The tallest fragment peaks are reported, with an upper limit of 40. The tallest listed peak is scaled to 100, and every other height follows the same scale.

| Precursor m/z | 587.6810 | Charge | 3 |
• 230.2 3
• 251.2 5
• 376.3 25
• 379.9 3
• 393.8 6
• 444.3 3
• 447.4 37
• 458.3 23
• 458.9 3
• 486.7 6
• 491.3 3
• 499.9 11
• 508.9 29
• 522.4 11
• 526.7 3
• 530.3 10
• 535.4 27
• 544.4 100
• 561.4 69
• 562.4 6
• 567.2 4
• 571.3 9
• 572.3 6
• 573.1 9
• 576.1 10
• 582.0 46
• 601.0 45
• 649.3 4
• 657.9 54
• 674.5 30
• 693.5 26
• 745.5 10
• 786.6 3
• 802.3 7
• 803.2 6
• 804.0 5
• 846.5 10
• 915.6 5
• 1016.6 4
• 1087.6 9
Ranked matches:
1. [+229.1629]-RDTALETALNAK[+229.1629] [98%]
Molecular formula: C70[13C]8H135N19[15N]2O24; Precursor error: +0.8 ppm; Cleavages seen: 8 of 11; Protein match: SWI/SNF-related matrix-associated actin-dependent regulator of chromatin subfamily A member 4 (SMARCA4, P51532); Organism: Homo sapiens; Precursor neutral mass: 1760.021 Da; Order not fixed by the main ion series: R1-D2, T3-L5
Fragment ions: 251.2 (b2²⁺), 376.3 (y1), 393.8 (b5²⁺), 447.4 (y2), 458.3 (b6²⁺), 499.9 (b7-H2O²⁺), 508.9 (b7²⁺), 535.4 (b8-H2O²⁺), 544.4 (b8²⁺), 561.4 (y3), 562.4 (y3 13C), 571.3 (y9-H2O²⁺), 582.0 (p-H2O³⁺), 601.0 (b9²⁺), 657.9 (b10²⁺), 674.5 (y4), 693.5 (b11²⁺), 745.5 (y5), 786.6 (b5), 846.5 (y6), 915.6 (b6), 1016.6 (b7), 1087.6 (b8)

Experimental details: Organism: Homo sapiens. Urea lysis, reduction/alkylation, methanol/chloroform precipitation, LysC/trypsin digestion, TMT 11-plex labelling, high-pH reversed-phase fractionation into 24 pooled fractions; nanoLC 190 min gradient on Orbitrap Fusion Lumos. Sample details: run type: fraction series; strain: Jurkat; material: cells; health: T-cell acute lymphoblastic leukemia cell line; time: 4 hours; tmt channels: vehicle (DMSO) x3, ALV1 1 µM, ALV2 1 µM; fraction: 24. enzyme=trypsin. MS instrument: Orbitrap Fusion Lumos | fragmentation: CID. Low-resolution MS/MS; allow 0.5 m/z on fragment masses.